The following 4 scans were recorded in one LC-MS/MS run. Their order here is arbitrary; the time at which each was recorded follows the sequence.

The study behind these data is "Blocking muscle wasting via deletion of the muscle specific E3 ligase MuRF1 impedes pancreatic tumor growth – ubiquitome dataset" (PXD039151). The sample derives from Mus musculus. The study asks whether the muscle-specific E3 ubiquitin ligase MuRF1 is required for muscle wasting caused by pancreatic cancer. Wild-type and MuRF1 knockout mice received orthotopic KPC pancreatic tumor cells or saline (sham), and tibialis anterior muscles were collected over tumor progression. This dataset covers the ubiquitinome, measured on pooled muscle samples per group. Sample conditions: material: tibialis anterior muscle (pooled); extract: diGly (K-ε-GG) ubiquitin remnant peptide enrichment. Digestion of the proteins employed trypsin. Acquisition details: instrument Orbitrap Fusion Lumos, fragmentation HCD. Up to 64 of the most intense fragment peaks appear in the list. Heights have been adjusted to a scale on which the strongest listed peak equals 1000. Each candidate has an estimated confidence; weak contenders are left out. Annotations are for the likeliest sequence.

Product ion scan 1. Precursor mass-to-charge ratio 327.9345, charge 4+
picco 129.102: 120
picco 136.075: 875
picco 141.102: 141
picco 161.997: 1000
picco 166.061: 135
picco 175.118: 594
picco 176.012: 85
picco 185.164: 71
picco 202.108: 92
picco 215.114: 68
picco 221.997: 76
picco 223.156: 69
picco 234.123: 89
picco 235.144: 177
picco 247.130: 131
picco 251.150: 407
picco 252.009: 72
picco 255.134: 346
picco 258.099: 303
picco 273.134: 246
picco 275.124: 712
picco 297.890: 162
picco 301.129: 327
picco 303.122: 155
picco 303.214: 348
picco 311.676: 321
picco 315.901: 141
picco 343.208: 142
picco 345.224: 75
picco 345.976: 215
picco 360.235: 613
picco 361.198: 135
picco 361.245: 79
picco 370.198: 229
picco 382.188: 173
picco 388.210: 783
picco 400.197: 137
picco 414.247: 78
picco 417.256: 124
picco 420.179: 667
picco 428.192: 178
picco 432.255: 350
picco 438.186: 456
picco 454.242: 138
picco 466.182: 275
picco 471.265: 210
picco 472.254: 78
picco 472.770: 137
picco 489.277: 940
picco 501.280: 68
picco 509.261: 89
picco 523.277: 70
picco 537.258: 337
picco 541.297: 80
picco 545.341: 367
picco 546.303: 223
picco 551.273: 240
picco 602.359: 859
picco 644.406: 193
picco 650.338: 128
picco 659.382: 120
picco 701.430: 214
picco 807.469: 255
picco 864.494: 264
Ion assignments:
imm. Y 136.075
y1 175.118
a2 223.156
b2 251.150
b3-H2O 370.198
b3 388.210
HYV internal 400.197
y2 417.256
HHY internal 438.186
a4 523.277
HHYV internal 537.258
y3 546.303
b4 551.273
b5 650.338
y4 659.382
Candidates, best first:
* IHHYVIEK[GG]R (confident)
Recorded at 24.0 min

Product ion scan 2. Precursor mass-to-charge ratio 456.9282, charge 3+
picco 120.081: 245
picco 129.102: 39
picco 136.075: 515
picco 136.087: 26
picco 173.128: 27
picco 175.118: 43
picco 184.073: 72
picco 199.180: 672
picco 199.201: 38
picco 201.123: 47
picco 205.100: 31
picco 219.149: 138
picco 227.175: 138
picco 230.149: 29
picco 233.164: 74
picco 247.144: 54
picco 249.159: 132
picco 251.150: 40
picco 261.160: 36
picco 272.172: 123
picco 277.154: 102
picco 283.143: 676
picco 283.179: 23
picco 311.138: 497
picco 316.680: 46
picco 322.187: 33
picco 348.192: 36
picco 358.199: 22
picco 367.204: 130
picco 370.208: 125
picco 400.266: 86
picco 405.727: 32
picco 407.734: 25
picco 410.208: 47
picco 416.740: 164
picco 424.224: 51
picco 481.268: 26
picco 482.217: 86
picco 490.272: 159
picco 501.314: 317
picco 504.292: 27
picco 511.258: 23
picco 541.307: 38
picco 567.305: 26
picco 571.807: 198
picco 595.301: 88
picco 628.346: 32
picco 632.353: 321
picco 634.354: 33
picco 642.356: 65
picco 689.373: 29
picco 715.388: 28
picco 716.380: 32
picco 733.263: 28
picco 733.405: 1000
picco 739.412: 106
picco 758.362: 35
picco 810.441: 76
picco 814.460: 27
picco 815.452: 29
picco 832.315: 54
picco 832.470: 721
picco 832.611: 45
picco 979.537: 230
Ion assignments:
imm. F 120.081
imm. Y 136.075
VT-CO internal 173.128
y1 175.118
a2 199.180
VT internal 201.123
FV-CO internal 219.149
b2 227.175
TK internal 230.149
FV internal 247.144
IY-CO internal 249.159
y2 272.172
IY internal 277.154
YF-CO internal 283.143
YF internal 311.138
y5++ 316.680
FVT internal 348.192
y6-H2O++ 358.199
y6++ 367.204
y3 400.266
y7-H2O++ 407.734
YFV internal 410.208
y7++ 416.740
IYF internal 424.224
y8-H2O++ 481.268
y8++ 490.272
y4 501.314
YFVT internal 511.258
y9++ 571.807
y10++ 628.346
y5 632.353
y6-H2O 715.388
y6-NH3 716.380
y6 733.405
y7-H2O 814.460
y7 832.470
y8 979.537
Candidates, best first:
* IIYFVTMTKPR (confident)
Likely co-fragmented peptide: IHAC[Carbamidomethyl]LYFIAPTGHSLK (4+, m/z 457.75): b2 251.150, b3 322.187, b4 482.217, y5 541.307, b5 595.301, y6 642.356, y7 739.412, b6 758.362, y8 810.441
Recorded at 57.0 min

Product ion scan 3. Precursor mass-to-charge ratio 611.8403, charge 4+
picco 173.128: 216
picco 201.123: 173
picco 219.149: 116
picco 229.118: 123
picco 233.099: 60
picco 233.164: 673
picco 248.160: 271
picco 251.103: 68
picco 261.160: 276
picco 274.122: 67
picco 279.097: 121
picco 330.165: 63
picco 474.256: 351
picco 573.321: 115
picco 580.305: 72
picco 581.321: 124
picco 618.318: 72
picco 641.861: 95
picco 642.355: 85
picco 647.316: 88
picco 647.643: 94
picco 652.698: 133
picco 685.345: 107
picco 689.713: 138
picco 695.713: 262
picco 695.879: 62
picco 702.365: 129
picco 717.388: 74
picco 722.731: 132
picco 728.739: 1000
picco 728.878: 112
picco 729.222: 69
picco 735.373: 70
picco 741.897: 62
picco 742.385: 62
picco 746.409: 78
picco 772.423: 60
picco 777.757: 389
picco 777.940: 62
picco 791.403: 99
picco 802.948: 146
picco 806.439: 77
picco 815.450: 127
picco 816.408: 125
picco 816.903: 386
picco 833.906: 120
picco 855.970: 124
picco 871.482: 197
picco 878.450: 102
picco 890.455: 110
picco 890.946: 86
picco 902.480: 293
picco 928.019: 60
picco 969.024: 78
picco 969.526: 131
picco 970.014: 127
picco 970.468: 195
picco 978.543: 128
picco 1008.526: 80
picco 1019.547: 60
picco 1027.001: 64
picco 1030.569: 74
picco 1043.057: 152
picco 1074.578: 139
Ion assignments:
SI-CO internal 173.128
SI internal 201.123
y4-NH3++ 229.118
a2 233.164
y2 248.160
b2 261.160
VET internal 330.165
y4 474.256
y5 573.321
y10++ 581.321
y17+++ 652.698
y6-NH3 685.345
y18+++ 695.713
y12++ 695.879
y6 702.365
y19+++ 728.739
y13++ 746.409
y20+++ 777.757
y14++ 802.948
b14-H2O++ 806.439
y7 815.450
y15++ 871.482
y8 902.480
y16++ 928.019
y17-H2O++ 969.526
y17++ 978.543
y9 1030.569
y18++ 1043.057
Candidates, best first:
* LFVETLHITKTMKSIEVPETK (confident)
Recorded at 58.7 min

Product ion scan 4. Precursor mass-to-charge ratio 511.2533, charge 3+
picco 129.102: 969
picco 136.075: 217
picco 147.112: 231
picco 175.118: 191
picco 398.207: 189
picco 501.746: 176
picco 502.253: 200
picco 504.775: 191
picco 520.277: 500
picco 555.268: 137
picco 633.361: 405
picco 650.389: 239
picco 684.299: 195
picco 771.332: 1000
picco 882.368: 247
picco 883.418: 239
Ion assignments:
y1-H2O 129.102
imm. Y 136.075
y1 147.112
b4 520.277
b5 633.361
y5 684.299
y6 771.332
y7-NH3 882.368
Candidates, best first:
* KVYELQSENMYK (confident)
Recorded at 38.8 min